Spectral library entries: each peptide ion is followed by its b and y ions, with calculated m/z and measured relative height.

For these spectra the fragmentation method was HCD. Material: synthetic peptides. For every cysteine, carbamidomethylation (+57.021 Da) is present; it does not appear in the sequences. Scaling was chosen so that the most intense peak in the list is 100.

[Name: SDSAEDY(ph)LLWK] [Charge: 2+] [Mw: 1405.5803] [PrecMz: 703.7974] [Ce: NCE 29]
147.113   32% = y1
203.066   51% = b2
290.098   37% = b3
333.192   58% = y2
361.135   8% = b4
446.276   20% = y3
490.178   8% = b5
523.733   12% = y7(2+)
559.252   10% = y8(2+)
559.360   14% = y4
602.768   16% = y9(2+)
802.390   27% = y5
848.235   2% = b7
917.417   100% = y6
961.319   2% = b8
1046.459   61% = y7
1074.403   3% = b9
1117.497   48% = y8
1204.529   38% = y9

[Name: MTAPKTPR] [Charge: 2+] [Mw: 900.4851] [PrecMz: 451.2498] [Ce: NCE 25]
175.119   3% = y1
233.095   17% = b2
251.161   3% = y4(2+)
272.172   4% = y2
299.687   56% = y5(2+)
304.133   6% = b3
335.206   82% = y6(2+)
373.219   8% = y3
385.730   32% = y7(2+)
501.314   8% = y4
598.367   100% = y5
630.328   3% = b6
669.404   38% = y6
770.452   19% = y7

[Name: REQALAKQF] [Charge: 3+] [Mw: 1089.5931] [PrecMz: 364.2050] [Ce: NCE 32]
166.086   32% = y1
207.608   15% = b3(2+)
286.151   39% = b2
294.145   26% = y2
414.210   89% = b3
422.240   15% = y3
463.264   6% = b8(2+)
485.247   100% = b4
493.277   29% = y4
598.331   8% = b5
606.361   6% = y5
669.368   7% = b6
797.463   8% = b7

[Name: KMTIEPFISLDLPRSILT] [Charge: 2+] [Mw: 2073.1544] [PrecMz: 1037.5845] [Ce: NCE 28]
361.190   10% = b3
474.274   30% = b4
603.317   100% = b5
686.420   30% = y6
736.430   10% = y13(2+)
799.504   60% = y7
914.531   20% = y8
921.513   20% = b16(2+)
960.522   30% = b8
978.055   50% = b17(2+)
1114.647   60% = y10
1227.731   10% = y11
1275.665   20% = b11
1471.852   90% = y13
1600.895   10% = y14

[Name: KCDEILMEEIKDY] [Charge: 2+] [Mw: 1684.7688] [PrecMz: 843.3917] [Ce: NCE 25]
289.133   7% = b2
297.108   7% = y2
404.160   7% = b3
425.203   43% = y3
533.202   5% = b4
538.287   17% = y4
574.752   5% = b9(2+)
646.286   21% = b5
667.330   11% = y5
695.341   4% = b11(2+)
752.855   100% = b12(2+)
759.371   19% = b6
796.372   11% = y6
890.411   15% = b7
927.413   14% = y7
1019.454   15% = b8
1040.497   12% = y8
1148.496   34% = b9
1261.580   40% = b10
1282.624   5% = y10
1557.681   5% = y12

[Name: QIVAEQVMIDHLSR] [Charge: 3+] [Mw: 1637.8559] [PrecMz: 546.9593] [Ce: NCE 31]
175.119   10% = y1
242.150   21% = b2
256.651   10% = y4(2+)
262.151   20% = y2
314.164   10% = y5(2+)
341.218   5% = b3
370.706   15% = y6(2+)
375.235   17% = y3
436.226   29% = y7(2+)
485.761   22% = y8(2+)
512.294   48% = y4
549.790   17% = y9(2+)
614.311   32% = y10(2+)
627.321   67% = y5
649.830   70% = y11(2+)
669.357   2% = b6
699.364   46% = y12(2+)
740.405   65% = y6
755.906   5% = y13(2+)
768.425   1% = b7
871.445   100% = y7
970.514   44% = y8
1098.572   12% = y9
1227.615   2% = y10

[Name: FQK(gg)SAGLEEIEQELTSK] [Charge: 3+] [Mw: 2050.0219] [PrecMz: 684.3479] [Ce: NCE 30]
147.113   13% = y1
234.145   16% = y2
276.134   13% = b2
335.193   40% = y3
448.277   18% = y4
474.256   10% = y8(2+)
488.248   14% = b8(2+)
518.272   8% = b3
552.770   19% = b9(2+)
577.319   22% = y5
605.304   6% = b4
609.312   9% = b10(2+)
676.341   16% = b5
688.351   15% = y12(2+)
705.378   46% = y6
733.363   24% = b6
834.420   100% = y7
846.447   38% = b7
888.455   7% = y15(2+)
947.504   39% = y8
975.489   20% = b8
1076.547   35% = y9
1104.532   41% = b9
1205.590   13% = y10

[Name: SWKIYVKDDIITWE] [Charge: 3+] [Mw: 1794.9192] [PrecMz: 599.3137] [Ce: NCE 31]
148.060   100% = y1
274.119   34% = b2
334.140   52% = y2
402.214   11% = b3
435.187   10% = y3
510.779   2% = b8(2+)
515.298   30% = b4
548.271   2% = y4
568.293   18% = b9(2+)
624.835   19% = b10(2+)
661.356   8% = y5
678.361   17% = b5
681.377   8% = b11(2+)
731.901   11% = b12(2+)
777.429   26% = b6
1020.551   2% = b8
1135.578   6% = b9
1248.662   8% = b10
1361.746   2% = b11
1462.794   1% = b12

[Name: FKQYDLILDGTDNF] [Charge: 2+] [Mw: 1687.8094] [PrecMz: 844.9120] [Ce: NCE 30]
166.086   21% = y1
276.171   46% = b2
280.129   54% = y2
395.156   14% = y3
404.229   37% = b3
496.204   6% = y4
553.225   17% = y5
567.293   30% = b4
597.314   7% = b10(2+)
668.252   18% = y6
682.320   46% = b5
771.378   5% = y13(2+)
781.336   38% = y7
795.404   66% = b6
894.420   7% = y8
908.488   100% = b7
1021.572   43% = b8
1136.599   33% = b9
1193.620   9% = b10
1294.668   6% = b11
1409.695   12% = b12